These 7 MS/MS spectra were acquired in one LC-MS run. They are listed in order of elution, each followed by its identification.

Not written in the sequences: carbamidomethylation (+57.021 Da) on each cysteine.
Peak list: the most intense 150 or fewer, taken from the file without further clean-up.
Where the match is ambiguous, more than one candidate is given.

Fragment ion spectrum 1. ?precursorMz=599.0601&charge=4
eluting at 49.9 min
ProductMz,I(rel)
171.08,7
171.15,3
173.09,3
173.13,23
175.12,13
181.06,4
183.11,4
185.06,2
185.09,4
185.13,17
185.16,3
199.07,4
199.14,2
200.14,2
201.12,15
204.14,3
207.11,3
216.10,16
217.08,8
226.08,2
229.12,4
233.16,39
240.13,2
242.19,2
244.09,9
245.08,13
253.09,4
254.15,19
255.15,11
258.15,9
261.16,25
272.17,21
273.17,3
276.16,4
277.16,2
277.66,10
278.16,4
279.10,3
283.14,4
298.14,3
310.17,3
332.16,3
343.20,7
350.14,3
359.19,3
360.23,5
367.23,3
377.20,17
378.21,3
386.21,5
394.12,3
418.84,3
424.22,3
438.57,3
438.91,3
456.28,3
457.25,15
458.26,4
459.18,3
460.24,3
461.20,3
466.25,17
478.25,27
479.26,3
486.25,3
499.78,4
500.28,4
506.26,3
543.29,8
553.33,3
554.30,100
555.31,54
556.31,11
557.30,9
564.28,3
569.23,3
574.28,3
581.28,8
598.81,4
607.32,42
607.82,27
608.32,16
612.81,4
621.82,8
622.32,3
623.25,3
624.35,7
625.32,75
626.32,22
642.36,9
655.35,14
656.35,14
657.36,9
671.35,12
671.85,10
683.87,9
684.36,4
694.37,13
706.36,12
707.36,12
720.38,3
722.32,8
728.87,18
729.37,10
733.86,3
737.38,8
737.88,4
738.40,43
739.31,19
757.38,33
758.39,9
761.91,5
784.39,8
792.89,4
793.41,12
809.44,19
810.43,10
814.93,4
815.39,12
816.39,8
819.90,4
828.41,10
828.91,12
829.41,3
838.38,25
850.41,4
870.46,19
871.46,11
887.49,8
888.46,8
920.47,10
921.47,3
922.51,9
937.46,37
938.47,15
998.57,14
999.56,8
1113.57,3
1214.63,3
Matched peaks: 175.12 y(1), 553.33 y(4), 624.35 y(5), 623.25 b(5), 722.32 b(6), 850.41 b(7), 612.81 b(10)^2
Interpretation: HENNQVKLNFTSEDLAHQIR [probable]

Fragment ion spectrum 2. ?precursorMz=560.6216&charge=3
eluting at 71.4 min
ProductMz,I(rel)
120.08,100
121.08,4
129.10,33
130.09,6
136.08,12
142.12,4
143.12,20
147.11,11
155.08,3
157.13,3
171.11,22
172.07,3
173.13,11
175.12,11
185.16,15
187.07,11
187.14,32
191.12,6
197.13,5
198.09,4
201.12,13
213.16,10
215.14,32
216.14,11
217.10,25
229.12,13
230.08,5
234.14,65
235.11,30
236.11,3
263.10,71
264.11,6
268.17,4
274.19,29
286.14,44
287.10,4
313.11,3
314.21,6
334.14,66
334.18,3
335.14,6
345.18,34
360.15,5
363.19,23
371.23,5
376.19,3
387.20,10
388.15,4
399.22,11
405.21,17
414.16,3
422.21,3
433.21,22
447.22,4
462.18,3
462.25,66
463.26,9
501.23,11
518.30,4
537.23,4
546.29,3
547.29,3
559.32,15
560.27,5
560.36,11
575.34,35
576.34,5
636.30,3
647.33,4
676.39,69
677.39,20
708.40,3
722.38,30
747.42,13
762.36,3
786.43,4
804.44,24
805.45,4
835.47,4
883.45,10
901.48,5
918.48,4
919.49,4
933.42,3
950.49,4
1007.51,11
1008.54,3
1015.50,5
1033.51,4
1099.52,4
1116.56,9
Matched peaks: 147.11 y(1), 234.14 y(2), 363.19 y(3), 462.25 y(4), 575.34 y(5), 676.39 y(6), 747.42 y(7), 804.44 y(8), 918.48 y(9), 1033.51 y(10), 263.10 b(2), 334.14 b(3), 433.21 b(4), 546.29 b(5), 647.33 b(6), 762.36 b(7), 933.42 b(9), 129.10 y(1)-H2O, 130.09 y(1)-NH3, 216.14 y(2)-H2O, 345.18 y(3)-H2O, 786.43 y(8)-H2O, 1015.50 y(10)-H2O, 1116.56 y(11)-H2O, 235.11 a(2), 405.21 a(4), 518.30 a(5), 172.07 internal NG, 185.16 internal VL-CO, 187.07 internal DA, 187.14 internal LT-CO, 197.13 internal LT-H2O, 201.12 internal VE-CO, 213.16 internal VL, 215.14 internal LT, 229.12 internal VE, 230.08 internal DN, 287.10 internal DNG, 314.21 internal VLT, 388.15 internal TDNG, 120.08 F immonium, 121.08 F immonium isotope, 236.11 a(2) isotope, 264.11 b(2) isotope, 335.14 b(3) isotope, 463.26 y(4) isotope, 576.34 y(5) isotope, 677.39 y(6) isotope, 805.45 y(8) isotope, 919.49 y(9) isotope
Interpretation: FDAVLTDNGATIVESK [secure]
Probable co-eluting peptide: LGDLYGLDVR [z=2] - 171.11 b(2), 175.12 y(1), 274.19 y(2), 286.14 b(3), 399.22 b(4), 559.32 y(5), 722.38 y(6), 950.49 y(8), 1007.51 y(9)

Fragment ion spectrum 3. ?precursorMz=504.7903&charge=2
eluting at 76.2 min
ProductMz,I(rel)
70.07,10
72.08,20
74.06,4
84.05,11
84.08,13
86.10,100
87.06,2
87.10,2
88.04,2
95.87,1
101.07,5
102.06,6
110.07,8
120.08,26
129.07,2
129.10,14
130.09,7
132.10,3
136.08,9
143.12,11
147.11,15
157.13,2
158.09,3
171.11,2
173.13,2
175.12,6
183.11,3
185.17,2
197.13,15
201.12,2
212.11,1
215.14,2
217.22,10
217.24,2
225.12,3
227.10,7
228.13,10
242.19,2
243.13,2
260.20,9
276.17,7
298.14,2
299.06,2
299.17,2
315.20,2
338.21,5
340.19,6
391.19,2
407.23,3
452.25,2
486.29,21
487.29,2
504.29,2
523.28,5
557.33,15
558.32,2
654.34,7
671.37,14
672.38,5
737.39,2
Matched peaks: 147.11 y(1), 260.20 y(2), 486.29 y(4), 557.33 y(5), 671.37 y(6), 225.12 b(2), 338.21 b(3), 452.25 b(4), 523.28 b(5), 129.10 y(1)-H2O, 130.09 y(1)-NH3, 242.19 y(2)-H2O, 654.34 y(6)-NH3, 84.05 a(1), 197.13 a(2), 215.14 internal EI-CO, 227.10 internal PE, 228.13 internal LN, 243.13 internal EI, 298.14 internal APE, 299.17 internal LNA, 340.19 internal PEI, 70.07 P immonium, 84.08 K-NH3 immonium, 86.10 L/I immonium, 87.06 N immonium, 101.07 Q immonium, 102.06 E immonium, 87.10 L/I immonium isotope, 487.29 y(4) isotope, 672.38 y(6) isotope
Interpretation: (-17.03)-QILNAPEIK [secure]

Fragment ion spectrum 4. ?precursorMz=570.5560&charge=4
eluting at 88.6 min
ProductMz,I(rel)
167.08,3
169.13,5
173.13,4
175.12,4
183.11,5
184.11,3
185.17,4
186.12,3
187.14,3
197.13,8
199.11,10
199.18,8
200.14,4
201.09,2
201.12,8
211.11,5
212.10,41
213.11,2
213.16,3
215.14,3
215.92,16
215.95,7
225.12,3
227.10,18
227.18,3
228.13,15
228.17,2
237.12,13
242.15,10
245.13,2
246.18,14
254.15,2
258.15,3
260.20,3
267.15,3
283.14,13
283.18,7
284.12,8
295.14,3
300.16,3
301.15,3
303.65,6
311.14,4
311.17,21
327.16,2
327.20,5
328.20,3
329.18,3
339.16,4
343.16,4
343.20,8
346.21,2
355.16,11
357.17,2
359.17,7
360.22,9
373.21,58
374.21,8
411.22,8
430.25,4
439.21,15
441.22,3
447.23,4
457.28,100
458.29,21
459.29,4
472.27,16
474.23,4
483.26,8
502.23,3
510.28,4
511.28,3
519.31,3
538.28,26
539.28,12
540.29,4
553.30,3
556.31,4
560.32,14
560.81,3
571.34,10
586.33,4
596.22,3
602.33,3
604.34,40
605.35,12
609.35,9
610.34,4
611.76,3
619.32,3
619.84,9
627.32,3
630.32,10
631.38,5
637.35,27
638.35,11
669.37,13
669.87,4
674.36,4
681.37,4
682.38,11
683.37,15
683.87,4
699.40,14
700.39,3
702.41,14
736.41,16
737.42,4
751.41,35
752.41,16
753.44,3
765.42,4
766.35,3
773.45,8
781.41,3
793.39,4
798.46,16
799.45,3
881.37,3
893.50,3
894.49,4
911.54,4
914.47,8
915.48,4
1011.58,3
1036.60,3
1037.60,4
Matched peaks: 246.18 y(2), 360.22 y(3), 457.28 y(4), 604.34 y(5), 751.41 y(6), 914.47 y(7), 197.13 b(2), 254.15 b(3), 538.28 b(5), 637.35 b(6), 736.41 b(7), 683.37 b(13)^2, 228.17 y(2)-H2O, 343.20 y(3)-NH3, 619.32 b(6)-H2O, 472.27 b(9)-H2O^2, 674.36 b(13)-H2O^2, 169.13 a(2), 510.28 a(5), 609.35 a(6), 284.12 internal PEG, 311.17 internal PNV, 355.16 internal PEGA, 359.17 internal FPN, 439.21 internal PGFH, 441.22 internal GFHV, 502.23 internal PEGAF, 539.28 b(5) isotope, 605.35 y(5) isotope, 638.35 b(6) isotope, 683.87 b(13)^2 isotope, 737.42 b(7) isotope, 752.41 y(6) isotope, 915.48 y(7) isotope
Interpretation: VPGFHVVKPEGAFYFFPNVK [secure]

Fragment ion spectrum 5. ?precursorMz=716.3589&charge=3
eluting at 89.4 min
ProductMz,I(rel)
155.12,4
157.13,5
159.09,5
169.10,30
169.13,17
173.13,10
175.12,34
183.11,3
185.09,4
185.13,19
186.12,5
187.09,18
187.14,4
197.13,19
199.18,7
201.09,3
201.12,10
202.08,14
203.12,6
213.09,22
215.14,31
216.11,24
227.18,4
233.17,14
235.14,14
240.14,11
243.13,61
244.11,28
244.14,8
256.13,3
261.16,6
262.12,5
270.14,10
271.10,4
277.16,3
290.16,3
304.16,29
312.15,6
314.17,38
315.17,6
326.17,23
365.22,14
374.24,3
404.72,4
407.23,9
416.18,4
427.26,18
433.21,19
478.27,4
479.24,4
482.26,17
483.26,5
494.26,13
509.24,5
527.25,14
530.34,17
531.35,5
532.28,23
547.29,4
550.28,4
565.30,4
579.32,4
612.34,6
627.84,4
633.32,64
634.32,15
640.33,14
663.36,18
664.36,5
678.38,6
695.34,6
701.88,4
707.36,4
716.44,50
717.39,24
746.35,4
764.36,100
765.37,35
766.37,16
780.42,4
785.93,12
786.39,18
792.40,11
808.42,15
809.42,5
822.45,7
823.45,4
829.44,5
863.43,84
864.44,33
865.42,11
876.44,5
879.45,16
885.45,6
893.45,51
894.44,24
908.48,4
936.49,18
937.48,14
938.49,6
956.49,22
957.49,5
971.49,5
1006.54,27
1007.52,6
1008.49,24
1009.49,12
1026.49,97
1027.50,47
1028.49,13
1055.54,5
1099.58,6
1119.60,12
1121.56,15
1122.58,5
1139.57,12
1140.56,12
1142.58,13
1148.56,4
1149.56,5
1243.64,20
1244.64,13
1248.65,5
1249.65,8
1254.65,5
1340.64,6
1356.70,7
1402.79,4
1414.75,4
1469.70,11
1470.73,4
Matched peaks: 175.12 y(1), 304.16 y(2), 433.21 y(3), 532.28 y(4), 633.32 y(5), 764.36 y(6), 863.43 y(7), 1026.49 y(8), 1139.57 y(9), 1340.64 y(11), 1469.70 y(12), 243.13 b(2), 314.17 b(3), 482.26 b(5), 579.32 b(6), 678.38 b(7), 1008.49 b(10), 1121.56 b(11), 416.18 y(3)-NH3, 746.35 y(6)-H2O, 876.44 b(9)-H2O, 215.14 a(2), 169.10 internal AP, 169.13 internal PV-CO, 173.13 internal TV-CO, 183.11 internal TV-H2O, 197.13 internal PV, 201.09 internal EA, 201.12 internal TV, 202.08 internal SN, 240.14 internal APA, 277.16 internal IY, 315.17 internal SNI, 326.17 internal PVE, 365.22 internal PAPV, 494.26 internal PAPVE, 527.25 internal PVESN, 640.33 internal PVESNI, 244.14 b(2) isotope, 483.26 b(5) isotope, 634.32 y(5) isotope, 765.37 y(6) isotope, 766.37 y(6) 2nd isotope, 864.44 y(7) isotope, 1009.49 b(10) isotope, 1027.50 y(8) isotope, 1140.56 y(9) isotope
Interpretation: IEAPAPVESNIYVMTVEER [secure]
Probable co-eluting peptide: RFIIYENPDVLSPAFGTNTLTHNIK [z=4] - 374.24 y(3), 530.34 b(4), 822.45 b(6), 936.49 b(7)

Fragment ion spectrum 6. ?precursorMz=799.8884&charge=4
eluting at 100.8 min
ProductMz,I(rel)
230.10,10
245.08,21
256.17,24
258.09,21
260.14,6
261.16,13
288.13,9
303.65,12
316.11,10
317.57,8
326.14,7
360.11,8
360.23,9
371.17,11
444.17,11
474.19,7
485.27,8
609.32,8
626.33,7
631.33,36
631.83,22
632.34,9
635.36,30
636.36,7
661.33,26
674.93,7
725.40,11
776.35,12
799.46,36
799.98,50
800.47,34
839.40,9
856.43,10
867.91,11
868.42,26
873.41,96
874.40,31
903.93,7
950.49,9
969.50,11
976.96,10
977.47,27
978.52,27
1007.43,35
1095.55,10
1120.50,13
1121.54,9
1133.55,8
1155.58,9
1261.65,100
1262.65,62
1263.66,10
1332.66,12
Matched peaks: 360.23 y(3), 635.36 y(5), 978.52 y(8), 1261.65 y(11), 631.33 y(11)^2, 1332.66 y(12), 839.40 y(15)^2, 867.91 y(16)^2, 976.96 y(18)^2, 256.17 b(3), 626.33 b(8), 725.40 b(9), 856.43 b(10), 969.50 b(11), 1095.55 b(13)-H2O, 316.11 internal DEA, 631.83 y(11)^2 isotope, 632.34 y(11)^2 2nd isotope, 636.36 y(5) isotope, 1262.65 y(11) isotope, 1263.66 y(11) 2nd isotope
Interpretation: ALAAGGNAVMLGSMFAGTDEAPGETEIFQGRK [probable]

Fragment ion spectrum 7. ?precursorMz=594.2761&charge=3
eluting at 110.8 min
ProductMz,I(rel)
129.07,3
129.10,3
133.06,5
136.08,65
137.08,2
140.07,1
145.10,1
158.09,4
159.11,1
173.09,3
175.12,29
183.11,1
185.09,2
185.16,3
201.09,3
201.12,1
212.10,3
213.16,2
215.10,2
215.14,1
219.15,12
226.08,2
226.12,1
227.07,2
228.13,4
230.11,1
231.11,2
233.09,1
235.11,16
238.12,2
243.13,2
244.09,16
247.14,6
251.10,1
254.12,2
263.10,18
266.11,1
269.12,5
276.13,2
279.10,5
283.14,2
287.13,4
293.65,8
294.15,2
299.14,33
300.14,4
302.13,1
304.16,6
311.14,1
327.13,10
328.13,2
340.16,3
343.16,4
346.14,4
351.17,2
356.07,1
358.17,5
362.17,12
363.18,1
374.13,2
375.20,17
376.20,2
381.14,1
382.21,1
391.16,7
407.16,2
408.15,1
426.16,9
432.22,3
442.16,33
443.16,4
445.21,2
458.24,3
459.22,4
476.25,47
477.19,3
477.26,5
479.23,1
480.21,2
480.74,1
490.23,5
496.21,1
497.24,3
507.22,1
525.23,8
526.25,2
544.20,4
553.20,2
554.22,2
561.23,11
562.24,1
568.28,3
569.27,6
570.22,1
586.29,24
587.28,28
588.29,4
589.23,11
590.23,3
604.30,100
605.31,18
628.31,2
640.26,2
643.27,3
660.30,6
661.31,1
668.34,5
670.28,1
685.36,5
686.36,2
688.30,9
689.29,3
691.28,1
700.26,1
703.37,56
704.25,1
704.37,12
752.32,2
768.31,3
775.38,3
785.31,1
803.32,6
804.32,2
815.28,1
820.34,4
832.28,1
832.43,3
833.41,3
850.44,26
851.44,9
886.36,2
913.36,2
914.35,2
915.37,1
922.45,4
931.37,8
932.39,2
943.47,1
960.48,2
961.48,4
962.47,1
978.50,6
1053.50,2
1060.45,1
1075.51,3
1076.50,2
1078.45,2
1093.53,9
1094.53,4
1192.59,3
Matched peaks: 175.12 y(1), 304.16 y(2), 375.20 y(3), 476.25 y(4), 604.30 y(5), 703.37 y(6), 850.44 y(7), 978.50 y(8), 1093.53 y(9), 1192.59 y(10), 327.13 b(2), 442.16 b(3), 589.23 b(4), 688.30 b(5), 803.32 b(6), 931.37 b(7), 1078.45 b(8), 158.09 y(1)-NH3, 287.13 y(2)-NH3, 358.17 y(3)-NH3, 458.24 y(4)-H2O, 459.22 y(4)-NH3, 230.11 y(4)-NH3^2, 586.29 y(5)-H2O, 587.28 y(5)-NH3, 293.65 y(5)-H2O^2, 685.36 y(6)-H2O, 832.43 y(7)-H2O, 833.41 y(7)-NH3, 960.48 y(8)-H2O, 480.74 y(8)-H2O^2, 1075.51 y(9)-H2O, 1076.50 y(9)-NH3, 670.28 b(5)-H2O, 785.31 b(6)-H2O, 913.36 b(7)-H2O, 914.35 b(7)-NH3, 299.14 a(2), 561.23 a(4), 660.30 a(5), 145.10 internal TA-CO, 173.09 internal TA, 201.09 internal AE, 215.10 internal VD, 219.15 internal FV-CO, 228.13 internal VQ, 235.11 internal DF-CO, 244.09 internal DQ, 247.14 internal FV, 251.10 internal YD-CO, 263.10 internal DF, 276.13 internal QF, 279.10 internal YD, 302.13 internal TAE, 343.16 internal VDQ, 362.17 internal DFV, 391.16 internal DQF, 426.16 internal YDF, 490.23 internal FVDQ, 525.23 internal YDFV, 136.08 Y immonium, 137.08 Y immonium isotope, 294.15 y(5)-H2O^2 isotope, 300.14 a(2) isotope, 363.18 internal DFV isotope, 376.20 y(3) isotope, 443.16 b(3) isotope, 562.24 a(4) isotope, 588.29 y(5)-NH3 isotope, 590.23 b(4) isotope, 605.31 y(5) isotope, 661.31 a(5) isotope, 689.29 b(5) isotope, 704.37 y(6) isotope, 804.32 b(6) isotope, 851.44 y(7) isotope, 932.39 b(7) isotope, 1094.53 y(9) isotope
Interpretation: YYDFVDQFVQTAER [secure]

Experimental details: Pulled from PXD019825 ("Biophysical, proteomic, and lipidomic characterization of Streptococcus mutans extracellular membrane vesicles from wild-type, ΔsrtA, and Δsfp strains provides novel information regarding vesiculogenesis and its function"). The specimen is from Streptococcus mutans serotype C. Recorded for this sample: material: cytoplasmic membrane; medium: Terleckyj defined medium; genotype: srtA deletion. Cleaved with trypsin. The experiment used Q Exactive HF as its mass spectrometer.